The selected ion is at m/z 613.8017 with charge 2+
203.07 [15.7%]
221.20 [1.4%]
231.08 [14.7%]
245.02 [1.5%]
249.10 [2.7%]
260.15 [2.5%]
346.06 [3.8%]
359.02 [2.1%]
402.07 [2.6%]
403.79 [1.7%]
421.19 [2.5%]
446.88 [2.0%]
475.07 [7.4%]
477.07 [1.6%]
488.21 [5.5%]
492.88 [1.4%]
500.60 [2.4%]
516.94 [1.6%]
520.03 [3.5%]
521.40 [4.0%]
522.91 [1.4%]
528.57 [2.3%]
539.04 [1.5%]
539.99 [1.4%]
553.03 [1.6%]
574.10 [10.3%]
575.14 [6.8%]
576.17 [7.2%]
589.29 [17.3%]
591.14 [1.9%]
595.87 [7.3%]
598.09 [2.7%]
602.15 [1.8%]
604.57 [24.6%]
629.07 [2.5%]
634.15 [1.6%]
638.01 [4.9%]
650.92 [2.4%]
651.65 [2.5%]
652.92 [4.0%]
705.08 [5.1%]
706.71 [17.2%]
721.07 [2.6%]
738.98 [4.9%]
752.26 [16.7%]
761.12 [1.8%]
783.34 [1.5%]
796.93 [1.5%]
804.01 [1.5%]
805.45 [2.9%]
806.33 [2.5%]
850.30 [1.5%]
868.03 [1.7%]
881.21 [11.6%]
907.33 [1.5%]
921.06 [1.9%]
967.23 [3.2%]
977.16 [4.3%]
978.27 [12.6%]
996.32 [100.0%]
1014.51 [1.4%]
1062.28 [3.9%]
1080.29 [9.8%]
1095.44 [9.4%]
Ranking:
- MVDEYTEVIK [99%]
Modifications: none
Calculated monoisotopic mass: 1225.5900 Da
Mass error: -1.0 ppm
Intensity explained: 67%
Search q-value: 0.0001
Precursor neutral mass: 1225.589 Da
Order taken from the database: none
Annotation:
203.07 [15.7%] "a2"
221.20 [1.4%] "unknown"
231.08 [14.7%] "b2"
245.02 [1.5%] "unknown"
249.10 [2.7%] "unknown"
260.15 [2.5%] "y2"
346.06 [3.8%] "b3"
359.02 [2.1%] "y3"
402.07 [2.6%] "unknown"
403.79 [1.7%] "unknown"
421.19 [2.5%] "unknown"
446.88 [2.0%] "unknown"
475.07 [7.4%] "b4"
477.07 [1.6%] "unknown"
488.21 [5.5%] "y4"
492.88 [1.4%] "unknown"
500.60 [2.4%] "unknown"
516.94 [1.6%] "unknown"
520.03 [3.5%] "unknown"
521.40 [4.0%] "unknown"
522.91 [1.4%] "unknown"
528.57 [2.3%] "unknown"
539.04 [1.5%] "unknown"
539.99 [1.4%] "unknown"
553.03 [1.6%] "unknown"
574.10 [10.3%] "unknown"
575.14 [6.8%] "unknown"
576.17 [7.2%] "unknown"
589.29 [17.3%] "y5"
591.14 [1.9%] "unknown"
595.87 [7.3%] "unknown"
598.09 [2.7%] "unknown"
602.15 [1.8%] "unknown"
604.57 [24.6%] "precursor-H2O²⁺"
629.07 [2.5%] "unknown"
634.15 [1.6%] "unknown"
638.01 [4.9%] "b5"
650.92 [2.4%] "unknown"
651.65 [2.5%] "unknown"
652.92 [4.0%] "unknown"
705.08 [5.1%] "unknown"
706.71 [17.2%] "unknown"
721.07 [2.6%] "b6-H2O"
738.98 [4.9%] "b6"
752.26 [16.7%] "y6"
761.12 [1.8%] "unknown"
783.34 [1.5%] "unknown"
796.93 [1.5%] "unknown"
804.01 [1.5%] "unknown"
805.45 [2.9%] "unknown"
806.33 [2.5%] "unknown"
850.30 [1.5%] "unknown"
868.03 [1.7%] "unknown"
881.21 [11.6%] "y7"
907.33 [1.5%] "unknown"
921.06 [1.9%] "unknown"
967.23 [3.2%] "b8"
977.16 [4.3%] "unknown"
978.27 [12.6%] "y8-H2O"
996.32 [100.0%] "y8"
1014.51 [1.4%] "unknown"
1062.28 [3.9%] "b9-H2O"
1080.29 [9.8%] "b9"
1095.44 [9.4%] "y9"

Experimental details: The peptides come from proteins digested with trypsin. Spectra were recorded on Orbitrap Fusion Lumos using CID fragmentation. Fragment m/z values are accurate only to about 0.5.